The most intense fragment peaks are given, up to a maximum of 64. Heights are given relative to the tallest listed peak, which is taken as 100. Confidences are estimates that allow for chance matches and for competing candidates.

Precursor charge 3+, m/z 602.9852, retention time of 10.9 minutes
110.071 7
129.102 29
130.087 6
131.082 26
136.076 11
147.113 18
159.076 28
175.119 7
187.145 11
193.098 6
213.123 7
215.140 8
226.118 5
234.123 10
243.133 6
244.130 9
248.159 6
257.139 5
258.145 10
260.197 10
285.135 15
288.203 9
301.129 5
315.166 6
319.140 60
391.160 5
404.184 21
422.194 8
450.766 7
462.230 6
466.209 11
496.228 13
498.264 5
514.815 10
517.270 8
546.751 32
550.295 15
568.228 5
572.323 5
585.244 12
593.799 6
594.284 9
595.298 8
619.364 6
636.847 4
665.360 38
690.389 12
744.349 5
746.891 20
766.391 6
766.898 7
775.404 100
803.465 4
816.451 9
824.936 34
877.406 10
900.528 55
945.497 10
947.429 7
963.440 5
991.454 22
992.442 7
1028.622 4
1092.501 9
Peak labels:
m/z 131.08: a2
m/z 136.08: immonium Y
m/z 159.08: b2
m/z 175.12: y1
m/z 244.13: int. DK
m/z 258.15: b3
m/z 315.17: b4
m/z 450.77: y8^2
m/z 514.82: y9^2
m/z 517.27: y14^3
m/z 550.30: y15^3
m/z 572.32: y10^2
m/z 636.85: y11^2
m/z 665.36: y12^2
m/z 690.39: y6
m/z 746.89: y13^2
m/z 766.39: b15^2
m/z 766.90: b15^2 M+1
m/z 775.40: y14^2
m/z 824.94: y15^2
m/z 900.53: y8
m/z 1028.62: y9
Interpretation: SAVGYGEDKPIATNKTR
Match confidence: almost certain, 99%
Mods: none
Molecular formula: C77H127N23O27
Precursor error: +3.6 ppm
Explained intensity: 48%
Bonds covered: 11 of 16
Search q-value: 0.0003
Observed mass: 1805.934 Da
Cleavage: one end was not made by the enzyme
Order not fixed by the main ion series: S1-A2, P10-I11, A12-K15

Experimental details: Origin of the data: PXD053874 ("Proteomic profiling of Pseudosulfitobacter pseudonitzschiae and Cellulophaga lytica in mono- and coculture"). Species listed for the study: Cellulophaga lytica and Pseudosulfitobacter pseudonitzschiae. Proteins were cut into peptides with trypsin. How were the spectra acquired? On Orbitrap Exploris 480, using HCD.